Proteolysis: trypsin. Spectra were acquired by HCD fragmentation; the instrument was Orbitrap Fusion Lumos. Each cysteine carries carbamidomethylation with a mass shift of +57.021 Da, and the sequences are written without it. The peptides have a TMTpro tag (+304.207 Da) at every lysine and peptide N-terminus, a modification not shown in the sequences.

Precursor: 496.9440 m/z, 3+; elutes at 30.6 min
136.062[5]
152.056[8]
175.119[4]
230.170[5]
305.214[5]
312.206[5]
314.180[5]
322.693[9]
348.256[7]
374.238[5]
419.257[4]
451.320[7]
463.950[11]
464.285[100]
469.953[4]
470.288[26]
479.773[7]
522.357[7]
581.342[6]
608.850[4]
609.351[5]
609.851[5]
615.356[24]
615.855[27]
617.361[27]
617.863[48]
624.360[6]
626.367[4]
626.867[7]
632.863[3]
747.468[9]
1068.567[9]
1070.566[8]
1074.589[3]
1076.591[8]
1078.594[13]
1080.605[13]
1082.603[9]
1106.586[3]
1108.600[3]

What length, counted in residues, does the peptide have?
7 amino acid residues.

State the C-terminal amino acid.
K, lysine.

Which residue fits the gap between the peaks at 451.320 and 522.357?
Observed 71.037, residue mass 71.037, matched to alanine (A).

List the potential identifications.
NS[Phospho]RPQAK
ID confidence: 0.98

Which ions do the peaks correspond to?
* 451.320 = y1
* 522.357 = y2
* 747.468 = y4
* 374.238 = y4++
* 1070.566 = y6
* 419.257 = b1
* 322.693 = b3-H3PO4++
* 464.285 = precursor-H3PO4+++
* 305.214 = whole tag

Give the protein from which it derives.
Coiled-coil domain-containing protein 9 (Ccdc9, Q8VC31), residues 347 to 353.